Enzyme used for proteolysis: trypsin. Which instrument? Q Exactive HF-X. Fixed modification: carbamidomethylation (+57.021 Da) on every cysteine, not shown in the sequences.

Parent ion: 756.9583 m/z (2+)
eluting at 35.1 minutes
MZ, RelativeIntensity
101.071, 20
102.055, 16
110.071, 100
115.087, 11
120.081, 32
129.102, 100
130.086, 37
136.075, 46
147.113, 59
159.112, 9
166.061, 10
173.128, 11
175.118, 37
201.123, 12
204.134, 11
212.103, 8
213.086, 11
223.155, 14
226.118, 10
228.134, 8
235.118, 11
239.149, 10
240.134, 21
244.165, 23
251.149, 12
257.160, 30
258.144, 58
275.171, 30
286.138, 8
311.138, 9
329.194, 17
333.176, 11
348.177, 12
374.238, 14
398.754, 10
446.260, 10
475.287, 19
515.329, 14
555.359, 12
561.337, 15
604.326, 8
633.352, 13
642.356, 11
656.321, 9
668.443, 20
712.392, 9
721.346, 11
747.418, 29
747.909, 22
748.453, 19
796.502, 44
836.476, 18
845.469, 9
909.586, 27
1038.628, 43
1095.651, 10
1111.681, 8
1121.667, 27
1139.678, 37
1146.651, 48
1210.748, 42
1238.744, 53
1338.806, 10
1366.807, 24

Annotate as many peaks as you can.
  147.113 y1+
  275.171 y2+
  374.238 y3+
  475.287 y4+
  604.326 y5+
  845.469 y8+
  555.359 b5+
  668.443 b6+
  796.502 b8+
  398.754 b8++
  909.586 b9+
  1038.628 b10+
  1139.678 b11+
  1238.744 b12+
  1366.807 b13+
  129.102 y1-H2O+
  130.086 y1-NH3+
  257.160 y2-H2O+
  258.144 y2-NH3+
  1121.667 b11-H2O+
  561.337 b11-H2O++
  1111.681 a11+
  1210.748 a12+
  1338.806 a13+
  101.071 imm. Q
  102.055 imm. E

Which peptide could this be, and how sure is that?
TRVVVIGALETVQK (very likely)

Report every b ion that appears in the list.
b5, b6, b8, b9, b10, b11, b12 and b13.

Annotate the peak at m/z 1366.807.
m/z 1366.807 is b13+: the first 13 residues (TRVVVIGALETVQ), charge 1+.